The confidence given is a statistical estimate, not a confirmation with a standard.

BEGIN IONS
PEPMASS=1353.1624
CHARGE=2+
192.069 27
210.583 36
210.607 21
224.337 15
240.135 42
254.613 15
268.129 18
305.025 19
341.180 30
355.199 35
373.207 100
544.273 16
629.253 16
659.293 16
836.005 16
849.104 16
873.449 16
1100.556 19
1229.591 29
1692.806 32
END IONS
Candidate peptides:
  VSALTPSTVASDM[+15.9949]SIELNLTDGNPEK [weak]
Precursor neutral mass: 2704.310 Da
Assigned peaks: 373.207 [y3]; 240.135 [b3-18]; 355.199 [y3-18]; 1229.591 [y11]; 1100.556 [y10]; 873.449 [y8]; 544.273 [y5]; 659.293 [y6]

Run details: Derived from Bacillus subtilis subsp. subtilis str. 168. Sample details: strain: 168. enzyme=trypsin. Mass spectrometer: Q Exactive.